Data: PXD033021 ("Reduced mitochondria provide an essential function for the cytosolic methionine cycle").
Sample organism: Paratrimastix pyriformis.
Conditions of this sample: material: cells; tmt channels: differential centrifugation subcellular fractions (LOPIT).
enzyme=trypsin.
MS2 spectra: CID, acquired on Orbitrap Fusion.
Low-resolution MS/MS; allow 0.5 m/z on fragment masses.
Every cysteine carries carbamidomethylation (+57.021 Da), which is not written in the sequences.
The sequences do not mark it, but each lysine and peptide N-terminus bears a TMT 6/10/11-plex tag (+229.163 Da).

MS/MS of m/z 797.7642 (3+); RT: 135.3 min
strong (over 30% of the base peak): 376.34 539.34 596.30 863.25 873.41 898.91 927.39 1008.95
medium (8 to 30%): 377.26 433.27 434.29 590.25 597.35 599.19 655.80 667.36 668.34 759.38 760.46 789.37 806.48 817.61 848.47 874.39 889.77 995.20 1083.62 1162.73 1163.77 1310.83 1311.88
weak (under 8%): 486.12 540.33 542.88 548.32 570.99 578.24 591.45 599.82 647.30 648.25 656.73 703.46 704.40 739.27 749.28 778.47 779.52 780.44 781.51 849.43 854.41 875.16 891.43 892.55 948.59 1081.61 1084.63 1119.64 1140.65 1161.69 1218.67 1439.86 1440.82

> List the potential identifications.
1. GQCALNPLGGLGEDLAGYK [99%]

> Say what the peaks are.
376.34: y1
539.34: y2
596.30: y3
667.36: y4
780.44: y5
1081.61: y8
759.38: b5
873.41: b6
1083.62: b8
1140.65: b9
570.99: b9(2+)
599.19: b10(2+)
1310.83: b11
655.80: b11(2+)
806.48: b14(2+)
863.25: b15(2+)
898.91: b16(2+)
927.39: b17(2+)
1008.95: b18(2+)
578.24: y3-H2O
590.25: b10-H2O(2+)
377.26: y1 13C
540.33: y2 13C
597.35: y3 13C
668.34: y4 13C
874.39: b6 13C
1084.63: b8 13C

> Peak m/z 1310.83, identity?
The peak at m/z 1310.83 belongs to b11, i.e. the first 11 residues (GQCALNPLGGL), charge 1+.